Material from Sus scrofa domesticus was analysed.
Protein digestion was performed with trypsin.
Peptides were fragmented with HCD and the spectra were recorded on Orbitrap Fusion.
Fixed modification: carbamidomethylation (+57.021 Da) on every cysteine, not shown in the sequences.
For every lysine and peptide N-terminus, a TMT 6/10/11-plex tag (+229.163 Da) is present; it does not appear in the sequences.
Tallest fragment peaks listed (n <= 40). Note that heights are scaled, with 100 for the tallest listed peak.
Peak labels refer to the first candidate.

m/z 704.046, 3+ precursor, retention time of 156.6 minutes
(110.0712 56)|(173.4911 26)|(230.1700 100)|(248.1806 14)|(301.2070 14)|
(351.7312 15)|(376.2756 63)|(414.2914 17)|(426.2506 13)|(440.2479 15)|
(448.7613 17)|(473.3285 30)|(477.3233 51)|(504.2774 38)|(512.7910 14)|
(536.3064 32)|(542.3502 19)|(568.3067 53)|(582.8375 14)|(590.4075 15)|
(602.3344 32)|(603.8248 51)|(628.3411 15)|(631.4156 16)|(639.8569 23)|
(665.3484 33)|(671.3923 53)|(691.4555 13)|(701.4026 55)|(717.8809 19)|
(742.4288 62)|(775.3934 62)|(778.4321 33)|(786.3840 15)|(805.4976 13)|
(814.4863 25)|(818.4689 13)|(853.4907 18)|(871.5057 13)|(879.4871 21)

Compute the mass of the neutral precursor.
Multiplying (m/z − 1.00728) by 3 gives a neutral mass of 2109.116 Da.

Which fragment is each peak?
ion	m/z
intact tag	230.1700
y1	376.2756
b5	701.4026
y4	778.4321
y3	665.3484
y2	536.3064
b4	602.3344
b6	814.4863
b7-H2O	853.4907
b7	871.5057

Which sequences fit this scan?
1) DTVGVLGTSCILECK: 0.99

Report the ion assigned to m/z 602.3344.
That's b4 at m/z 602.3344, in other words the first 4 residues (DTVG), charge 1+.

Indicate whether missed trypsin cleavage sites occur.
There are none.

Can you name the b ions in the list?
b4, b5, b6 and b7.